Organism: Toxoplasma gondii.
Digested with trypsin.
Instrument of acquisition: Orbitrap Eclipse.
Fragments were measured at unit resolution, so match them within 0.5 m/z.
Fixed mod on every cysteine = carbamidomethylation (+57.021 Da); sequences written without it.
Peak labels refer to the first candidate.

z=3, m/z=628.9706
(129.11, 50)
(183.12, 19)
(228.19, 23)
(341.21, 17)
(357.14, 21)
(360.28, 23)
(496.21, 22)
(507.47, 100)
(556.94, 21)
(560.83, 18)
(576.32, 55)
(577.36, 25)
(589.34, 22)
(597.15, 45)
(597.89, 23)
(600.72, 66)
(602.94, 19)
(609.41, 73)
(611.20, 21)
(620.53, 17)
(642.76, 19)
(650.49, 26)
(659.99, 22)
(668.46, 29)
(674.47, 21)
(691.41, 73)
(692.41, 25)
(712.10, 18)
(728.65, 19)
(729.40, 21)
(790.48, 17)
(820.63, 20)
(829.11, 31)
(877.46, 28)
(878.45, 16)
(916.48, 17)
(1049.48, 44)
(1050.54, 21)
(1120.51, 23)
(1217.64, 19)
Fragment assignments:
* 691.41 = y6
* 609.41 = y12(2+)
* 576.32 = y5
* 1049.48 = y10
* 829.11 = y16(2+)
* 668.46 = b6
* 877.46 = y8
* 650.49 = b6-H2O
* 577.36 = y5+i
* 692.41 = y6+i
* 228.19 = b2
* 1120.51 = y11
* 360.28 = y3
* 597.89 = b12(2+)
* 659.99 = y13(2+)
* 1050.54 = y10+i
* 357.14 = b3
* 1217.64 = y12
* 560.83 = y11(2+)
* 878.45 = y8+i
Best hit: VKEPLTPAGDGEDSEGQR [high]
Precursor mass error: +2.1 ppm
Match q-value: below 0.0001
From protein: Uncharacterized protein (TGME49_234270, S8GEH3)
Position in protein: 838-855
Neutral mass: 1883.890 Da